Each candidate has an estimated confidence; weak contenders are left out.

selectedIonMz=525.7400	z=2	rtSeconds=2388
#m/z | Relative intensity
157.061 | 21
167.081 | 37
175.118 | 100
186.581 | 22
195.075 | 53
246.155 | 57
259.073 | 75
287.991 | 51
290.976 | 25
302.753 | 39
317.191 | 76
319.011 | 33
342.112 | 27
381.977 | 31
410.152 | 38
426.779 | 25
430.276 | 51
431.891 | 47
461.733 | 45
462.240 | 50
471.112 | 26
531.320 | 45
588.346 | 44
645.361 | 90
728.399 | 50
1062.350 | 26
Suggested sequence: [-17.0265]-QM[+15.9949]M[+15.9949]GGTLAAR (confidence 0.99)
PTMs: cyclisation to pyroglutamate on the N-terminus, oxidation on M2 and oxidation on M3; Molecular formula: C41H71N13O15S2; Cleavages seen: 8 of 9; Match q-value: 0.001; Neutral mass: 1049.465 Da
Peak labels:
175.118  y1
645.361  y7
317.191  y3
259.073  b2
246.155  y2
195.075  b2-CH4SO
430.276  y4
728.399  y8-CH4SO
531.320  y5
588.346  y6
342.112  b3-CH4SO

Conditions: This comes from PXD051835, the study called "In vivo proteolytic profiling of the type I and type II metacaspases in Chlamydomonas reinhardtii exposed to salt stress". The sample material stems from Chlamydomonas reinhardtii. Conditions of this sample: material: cells; extract: N-terminal peptides enriched by strong cation exchange; mix: wild type (light label) and metacaspase mutant (heavy label). The peptides come from proteins digested with trypsin. Instrument: Q Exactive HF; fragmentation: HCD.